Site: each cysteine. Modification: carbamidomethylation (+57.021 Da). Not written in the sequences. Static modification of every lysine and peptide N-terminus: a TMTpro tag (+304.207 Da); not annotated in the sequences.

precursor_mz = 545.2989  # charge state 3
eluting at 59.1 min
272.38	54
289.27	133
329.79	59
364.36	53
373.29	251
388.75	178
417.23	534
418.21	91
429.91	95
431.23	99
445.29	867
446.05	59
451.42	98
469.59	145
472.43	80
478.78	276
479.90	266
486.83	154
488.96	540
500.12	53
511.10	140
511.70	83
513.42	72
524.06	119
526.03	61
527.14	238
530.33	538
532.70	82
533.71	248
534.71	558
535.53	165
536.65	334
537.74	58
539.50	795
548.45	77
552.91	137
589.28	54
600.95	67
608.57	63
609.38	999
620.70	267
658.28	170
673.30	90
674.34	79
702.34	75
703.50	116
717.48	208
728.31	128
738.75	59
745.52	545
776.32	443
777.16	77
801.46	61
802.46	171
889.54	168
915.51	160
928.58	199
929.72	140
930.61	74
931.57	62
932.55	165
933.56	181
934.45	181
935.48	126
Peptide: DLENLSQIQNR
Probability: 99%
Mods: only the fixed ones | Formula: C62[13C]7H117N19[15N]2O24 | Theoretical neutral mass: 1632.8756 Da | Precursor mass error: -0.4 ppm | Share of listed intensity explained: 52% | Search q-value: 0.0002 | Source protein: Antiviral innate immune response receptor RIG-I (RIGI, O95786) | Residues: 492-502 | Species: Homo sapiens | Residues whose order the peaks leave open: D1-E3, N10-R11
Peak assignments:
b8++: 609.38
b5++: 445.29
prec-H2O+++: 539.50
y6: 745.52
b6++: 488.96
y4: 530.33
y3: 417.23
b4: 776.32
y6++: 373.29
y5: 658.28
b5: 889.54
y8++: 486.83
b7++: 552.91
y2: 289.27
y7++: 429.91
y3 13C: 418.21
b9++: 673.30
b4 13C: 777.16
y5++: 329.79
y6-H2O++: 364.36

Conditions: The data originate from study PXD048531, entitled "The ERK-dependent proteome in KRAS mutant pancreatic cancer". The sample analysed here came from Homo sapiens. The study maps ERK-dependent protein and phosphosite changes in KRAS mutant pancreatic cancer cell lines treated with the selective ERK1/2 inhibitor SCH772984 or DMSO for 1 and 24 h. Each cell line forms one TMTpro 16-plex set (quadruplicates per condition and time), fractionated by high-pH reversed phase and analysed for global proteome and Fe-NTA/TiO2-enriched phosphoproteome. Enzyme: trypsin. Fragmentation by CID; spectra measured on Orbitrap Fusion Lumos. Expect fragment mass errors of up to 0.5 m/z.